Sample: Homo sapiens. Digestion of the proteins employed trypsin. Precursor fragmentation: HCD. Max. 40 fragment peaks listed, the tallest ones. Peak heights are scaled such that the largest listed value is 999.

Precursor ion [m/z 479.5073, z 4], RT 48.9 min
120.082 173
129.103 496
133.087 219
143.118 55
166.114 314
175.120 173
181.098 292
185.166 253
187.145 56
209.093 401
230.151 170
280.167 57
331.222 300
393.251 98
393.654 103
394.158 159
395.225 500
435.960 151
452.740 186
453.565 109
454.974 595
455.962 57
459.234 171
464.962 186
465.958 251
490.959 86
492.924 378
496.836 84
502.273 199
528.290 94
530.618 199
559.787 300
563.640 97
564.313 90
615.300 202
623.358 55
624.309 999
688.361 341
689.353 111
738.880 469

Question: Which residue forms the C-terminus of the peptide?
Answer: Residue: arginine (R).

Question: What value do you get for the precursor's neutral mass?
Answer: 1914.000 Da, which is the difference m/z − 1.00728 multiplied by 4.

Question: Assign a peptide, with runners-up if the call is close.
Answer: EPVITKEDVDMLVDRR
Probability correct: 0.99

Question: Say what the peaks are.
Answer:
166.114,y2 2+
175.120,y1
209.093,b2-H2O
230.151,int. TK
331.222,y2
395.225,y6 2+
452.740,y7 2+
492.924,y12 3+
502.273,y8 2+
528.290,y4-NH3
530.618,y13 3+
559.787,y9 2+
563.640,y14 3+
615.300,y10-H2O 2+
624.309,y10 2+
688.361,y11 2+
738.880,y12 2+

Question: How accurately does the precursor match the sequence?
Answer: Theoretical m/z 479.5043; mass error +6.3 ppm.

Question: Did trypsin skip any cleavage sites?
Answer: 2 skipped, after K6 and R15.

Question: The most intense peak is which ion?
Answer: Peak at m/z 624.309, assigned y10 2+: the last 10 residues (EDVDMLVDRR), charge 2+.

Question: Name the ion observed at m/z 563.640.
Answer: The peak at m/z 563.640 belongs to y14 3+, i.e. the last 14 residues (VITKEDVDMLVDRR), charge 3+.